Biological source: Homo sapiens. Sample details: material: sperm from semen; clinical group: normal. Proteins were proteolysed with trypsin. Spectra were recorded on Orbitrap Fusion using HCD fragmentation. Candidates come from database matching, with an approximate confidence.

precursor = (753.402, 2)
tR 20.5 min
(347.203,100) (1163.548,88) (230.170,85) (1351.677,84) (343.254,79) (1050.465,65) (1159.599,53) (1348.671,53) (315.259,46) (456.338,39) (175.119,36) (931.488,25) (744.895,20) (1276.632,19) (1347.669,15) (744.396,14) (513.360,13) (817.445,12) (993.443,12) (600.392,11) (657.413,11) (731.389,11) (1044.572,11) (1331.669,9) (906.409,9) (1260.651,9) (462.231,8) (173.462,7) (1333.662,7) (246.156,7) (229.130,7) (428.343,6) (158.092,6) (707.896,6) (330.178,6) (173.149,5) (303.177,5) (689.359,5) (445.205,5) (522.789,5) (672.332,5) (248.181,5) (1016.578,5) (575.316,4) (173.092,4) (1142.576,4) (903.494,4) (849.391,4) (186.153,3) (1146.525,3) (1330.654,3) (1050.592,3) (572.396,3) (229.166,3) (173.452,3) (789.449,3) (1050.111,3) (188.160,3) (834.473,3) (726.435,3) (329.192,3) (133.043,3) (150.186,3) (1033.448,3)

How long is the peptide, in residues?
Its length is 12 residues.

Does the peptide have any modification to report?
Yes. Reportable: a TMT 6/10/11-plex tag on the N-terminus and carbamidomethylation on C6.

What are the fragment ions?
{"imm(C(cam))": 133.043, "y1-NH3": 158.092, "TA internal": 173.092, "y1": 175.119, "y2-NH3": 229.130, "whole tag": 230.170, "y2": 246.156, "a1": 315.259, "y3-H2O": 329.192, "y3-NH3": 330.178, "b1": 343.254, "y3": 347.203, "a2": 428.343, "y4-NH3": 445.205, "b2": 456.338, "y4": 462.231, "b3": 513.360, "a4": 572.396, "y5": 575.316, "b4": 600.392, "b5": 657.413, "y6-NH3": 672.332, "y6": 689.359, "parent-H2O++": 744.396, "parent-NH3++": 744.895, "a6": 789.449, "b6": 817.445, "y7": 849.391, "a7": 903.494, "y8": 906.409, "b7": 931.488, "y9": 993.443, "a8": 1016.578, "b8": 1044.572, "y10": 1050.465, "b9-NH3": 1142.576, "y11-NH3": 1146.525, "b9": 1159.599, "y11": 1163.548, "b10": 1260.651}

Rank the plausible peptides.
(tmt)-IIGSGC(cam)NLDTAR [0.99]

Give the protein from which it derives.
L-lactate dehydrogenase A-like 6B (LDHAL6B, Q9BYZ2), residues 207 to 218.

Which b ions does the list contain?
b1, b2, b3, b4, b5, b6, b7, b8, b9 and b10.